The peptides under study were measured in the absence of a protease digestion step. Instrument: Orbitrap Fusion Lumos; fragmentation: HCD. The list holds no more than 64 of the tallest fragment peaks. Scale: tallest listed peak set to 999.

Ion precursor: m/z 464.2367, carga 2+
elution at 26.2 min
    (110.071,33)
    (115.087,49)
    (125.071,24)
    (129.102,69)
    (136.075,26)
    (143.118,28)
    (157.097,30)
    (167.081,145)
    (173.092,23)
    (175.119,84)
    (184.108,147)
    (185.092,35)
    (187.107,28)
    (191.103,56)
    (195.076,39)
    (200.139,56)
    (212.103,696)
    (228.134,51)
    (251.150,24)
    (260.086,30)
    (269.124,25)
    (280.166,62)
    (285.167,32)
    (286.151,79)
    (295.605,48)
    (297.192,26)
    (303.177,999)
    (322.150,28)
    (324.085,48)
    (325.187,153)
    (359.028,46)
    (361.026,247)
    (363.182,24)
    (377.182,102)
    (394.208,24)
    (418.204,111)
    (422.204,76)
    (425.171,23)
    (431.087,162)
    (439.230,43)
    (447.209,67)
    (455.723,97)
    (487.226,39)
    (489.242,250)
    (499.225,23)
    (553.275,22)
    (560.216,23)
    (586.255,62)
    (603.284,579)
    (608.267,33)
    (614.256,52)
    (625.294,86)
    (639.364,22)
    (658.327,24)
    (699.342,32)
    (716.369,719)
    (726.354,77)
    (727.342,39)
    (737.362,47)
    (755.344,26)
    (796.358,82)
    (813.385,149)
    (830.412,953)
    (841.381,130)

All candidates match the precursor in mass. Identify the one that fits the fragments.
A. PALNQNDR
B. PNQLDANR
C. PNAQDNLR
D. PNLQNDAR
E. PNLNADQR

Choose E, PNLNADQR.

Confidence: near certain
Matched peaks: 175.119 y1+ | 184.108 a2+ | 195.076 b2-NH3+ | 200.139 internal-NL-CO | 212.103 b2+ | 228.134 internal-NL | 285.167 y2-H2O+ | 286.151 y2-NH3+ | 297.192 a3+ | 303.177 y2+ | 325.187 b3+ | 418.204 y3+ | 422.204 b4-NH3+ | 439.230 b4+ | 455.723 precursor-NH3++ | 489.242 y4+ | 586.255 y5-NH3+ | 603.284 y5+ | 608.267 b6-NH3+ | 625.294 b6+ | 699.342 y6-NH3+ | 716.369 y6+ | 813.385 y7-NH3+ | 830.412 y7+